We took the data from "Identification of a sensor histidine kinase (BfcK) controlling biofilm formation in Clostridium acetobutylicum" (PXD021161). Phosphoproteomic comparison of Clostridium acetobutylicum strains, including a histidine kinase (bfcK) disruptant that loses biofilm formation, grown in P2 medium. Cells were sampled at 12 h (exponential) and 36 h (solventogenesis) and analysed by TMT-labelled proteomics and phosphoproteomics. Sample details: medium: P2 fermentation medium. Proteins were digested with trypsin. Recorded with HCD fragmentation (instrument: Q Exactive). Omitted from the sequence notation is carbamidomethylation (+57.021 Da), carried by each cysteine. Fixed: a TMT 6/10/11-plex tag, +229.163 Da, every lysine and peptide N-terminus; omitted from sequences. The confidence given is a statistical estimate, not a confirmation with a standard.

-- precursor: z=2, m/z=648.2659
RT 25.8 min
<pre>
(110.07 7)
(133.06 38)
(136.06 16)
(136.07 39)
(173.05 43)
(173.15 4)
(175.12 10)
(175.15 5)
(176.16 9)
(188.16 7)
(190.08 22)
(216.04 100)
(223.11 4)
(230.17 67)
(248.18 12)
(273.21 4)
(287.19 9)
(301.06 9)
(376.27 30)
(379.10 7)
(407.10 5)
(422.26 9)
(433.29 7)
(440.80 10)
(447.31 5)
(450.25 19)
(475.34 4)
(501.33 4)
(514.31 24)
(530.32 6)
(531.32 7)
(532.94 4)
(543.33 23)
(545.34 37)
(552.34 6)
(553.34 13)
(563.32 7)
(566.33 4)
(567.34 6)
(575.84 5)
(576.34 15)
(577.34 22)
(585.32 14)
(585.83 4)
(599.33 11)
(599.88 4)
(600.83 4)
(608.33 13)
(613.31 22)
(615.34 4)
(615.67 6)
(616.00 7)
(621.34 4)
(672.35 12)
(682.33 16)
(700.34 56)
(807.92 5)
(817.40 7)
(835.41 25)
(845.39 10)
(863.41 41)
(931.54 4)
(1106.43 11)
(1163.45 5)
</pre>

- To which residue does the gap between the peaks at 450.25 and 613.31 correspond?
  Gap 163.06: tyrosine (Y), residue mass 163.06.

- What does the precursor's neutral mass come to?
  From (m/z − 1.00728) × 2 we get 1294.517 Da.

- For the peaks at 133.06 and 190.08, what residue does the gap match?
  Delta = 57.02; match: glycine (G) (residue mass 57.02).

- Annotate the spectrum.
  216.04  Y(ph) immonium
230.17  intact tag
700.34  b4+
173.05  y2-NH3+
863.41  b5+
136.07  Y immonium
133.06  y1+
835.41  a5+
613.31  b3+
190.08  y2+
450.25  b2+
682.33  b4-H2O+
585.32  a3+
672.35  a4+
1106.43  b6+
845.39  b5-H2O+
422.26  a2+
287.19  b1+
1163.45  b7+

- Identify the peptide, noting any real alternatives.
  {"GYYSYY[+79.9663]GN": 0.99}

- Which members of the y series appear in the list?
  y1 and y2.

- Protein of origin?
  non-specific protein-tyrosine kinase (CA_C3040, Q97ER8), residues 209 to 216.

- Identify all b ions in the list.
  b1, b2, b3, b4, b5, b6 and b7.